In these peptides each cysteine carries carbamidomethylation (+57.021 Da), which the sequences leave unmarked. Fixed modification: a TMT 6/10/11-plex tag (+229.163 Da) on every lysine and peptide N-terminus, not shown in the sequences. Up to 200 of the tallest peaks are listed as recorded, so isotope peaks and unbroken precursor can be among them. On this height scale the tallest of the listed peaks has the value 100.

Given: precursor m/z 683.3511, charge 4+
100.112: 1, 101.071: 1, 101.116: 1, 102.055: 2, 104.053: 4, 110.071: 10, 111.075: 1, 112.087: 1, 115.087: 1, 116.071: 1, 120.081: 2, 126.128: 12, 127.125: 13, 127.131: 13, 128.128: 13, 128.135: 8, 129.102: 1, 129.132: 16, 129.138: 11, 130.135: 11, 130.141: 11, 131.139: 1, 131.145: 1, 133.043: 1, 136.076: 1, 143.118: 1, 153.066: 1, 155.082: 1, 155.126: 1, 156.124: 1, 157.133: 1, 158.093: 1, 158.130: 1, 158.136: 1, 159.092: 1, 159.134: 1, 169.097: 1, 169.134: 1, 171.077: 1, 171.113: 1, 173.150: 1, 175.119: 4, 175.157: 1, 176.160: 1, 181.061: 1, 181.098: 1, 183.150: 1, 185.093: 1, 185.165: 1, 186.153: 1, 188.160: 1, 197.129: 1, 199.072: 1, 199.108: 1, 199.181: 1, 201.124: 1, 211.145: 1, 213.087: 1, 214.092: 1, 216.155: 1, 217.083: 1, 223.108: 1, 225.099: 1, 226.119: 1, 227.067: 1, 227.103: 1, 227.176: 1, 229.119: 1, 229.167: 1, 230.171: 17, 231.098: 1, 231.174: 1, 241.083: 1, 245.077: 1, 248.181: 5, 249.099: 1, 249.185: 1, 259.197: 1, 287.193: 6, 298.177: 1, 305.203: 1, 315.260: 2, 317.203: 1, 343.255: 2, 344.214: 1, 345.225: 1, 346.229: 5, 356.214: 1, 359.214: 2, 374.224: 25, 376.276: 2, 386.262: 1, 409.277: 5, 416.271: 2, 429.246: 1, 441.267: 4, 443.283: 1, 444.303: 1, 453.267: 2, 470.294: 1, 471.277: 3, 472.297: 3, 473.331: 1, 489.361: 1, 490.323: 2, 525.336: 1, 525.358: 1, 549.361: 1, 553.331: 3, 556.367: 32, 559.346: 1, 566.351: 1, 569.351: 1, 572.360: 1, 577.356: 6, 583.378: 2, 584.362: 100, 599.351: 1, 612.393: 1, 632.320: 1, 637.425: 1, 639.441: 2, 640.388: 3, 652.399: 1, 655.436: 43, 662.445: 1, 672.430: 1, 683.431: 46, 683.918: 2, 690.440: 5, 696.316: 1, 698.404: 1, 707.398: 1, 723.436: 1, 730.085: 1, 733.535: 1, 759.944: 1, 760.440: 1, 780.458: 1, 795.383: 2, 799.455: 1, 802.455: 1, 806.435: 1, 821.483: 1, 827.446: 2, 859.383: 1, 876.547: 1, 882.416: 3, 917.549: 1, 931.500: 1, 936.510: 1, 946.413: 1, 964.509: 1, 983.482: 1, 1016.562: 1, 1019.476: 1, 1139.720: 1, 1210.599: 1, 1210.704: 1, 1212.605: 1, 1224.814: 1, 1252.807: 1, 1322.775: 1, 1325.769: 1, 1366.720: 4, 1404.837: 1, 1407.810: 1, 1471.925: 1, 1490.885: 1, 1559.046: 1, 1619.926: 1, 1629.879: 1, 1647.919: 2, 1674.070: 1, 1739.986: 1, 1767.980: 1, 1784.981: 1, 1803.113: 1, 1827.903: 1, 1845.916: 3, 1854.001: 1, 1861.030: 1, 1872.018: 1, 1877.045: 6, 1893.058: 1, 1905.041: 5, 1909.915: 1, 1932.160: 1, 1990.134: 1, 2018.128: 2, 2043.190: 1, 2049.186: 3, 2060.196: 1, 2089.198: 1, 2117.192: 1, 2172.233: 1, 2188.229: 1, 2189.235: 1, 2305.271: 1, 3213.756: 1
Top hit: IFSLMPEKNEHSYCTM[Oxidation]IR
Confidence: 90%
Theoretical neutral mass: 2729.3745 Da | Precursor error: +0.3 ppm | Explained intensity: 33% | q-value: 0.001 | Protein match: Small ribosomal subunit protein mS39 (PTCD3, Q96EY7) | Position in protein: 247-264 | Measured neutral mass: 2729.375 Da | Order not fixed by the main ion series: P6-K8, C14-I17
Assigned peaks: 175.119 -> y_1; 696.316 -> y_5; 859.383 -> y_6; 946.413 -> y_7; 1909.915 -> y_13; 343.255 -> b_1; 490.323 -> b_2; 577.356 -> b_3; 690.440 -> b_4; 821.483 -> b_5; 1404.837 -> b_8; 759.944 -> b_9(2+); 1647.919 -> b_10; 1784.981 -> b_11; 1872.018 -> b_12; 936.510 -> b_12(2+); 158.093 -> y_1-NH3; 632.320 -> y_5-CH4SO; 795.383 -> y_6-CH4SO; 882.416 -> y_7-CH4SO; 1019.476 -> y_8-CH4SO; 1845.916 -> y_13-CH4SO; 559.346 -> b_3-H2O; 672.430 -> b_4-H2O; 1854.001 -> b_12-H2O; 315.260 -> a_1; 549.361 -> a_3; 662.445 -> a_4; 1619.926 -> a_10; 102.055 -> immonium E; 104.053 -> immonium M; 110.071 -> immonium H; 112.087 -> immonium R-NH3; 120.081 -> immonium F; 133.043 -> immonium C(cam); 136.076 -> immonium Y; 230.171 -> intact tag; 126.128 -> tag reporter; 127.125 -> tag reporter; 127.131 -> tag reporter; 128.128 -> tag reporter; 128.135 -> tag reporter; 129.132 -> tag reporter; 129.138 -> tag reporter; 130.135 -> tag reporter; 130.141 -> tag reporter; 131.139 -> tag reporter; 131.145 -> tag reporter; 111.075 -> immonium H+i; 231.174 -> intact tag+i; 760.440 -> b_9(2+)+i

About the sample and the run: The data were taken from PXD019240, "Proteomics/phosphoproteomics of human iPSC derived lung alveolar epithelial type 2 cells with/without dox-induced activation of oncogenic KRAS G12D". Sample: Homo sapiens. Recorded for this sample: strain: iPSC line with NKX2-1 GFP and SFTPC tdTomato reporters; material: iPSC-derived alveolar epithelial type 2 cells; genotype: doxycycline-inducible KRAS G12D in AAVS1; extract: whole proteome; tmt mix: doxycycline vs vehicle. Proteins were subjected to digestion with trypsin. Note that the instrument was Q Exactive HF-X. The software merged each recognised isotope cluster into one peak at charge 1.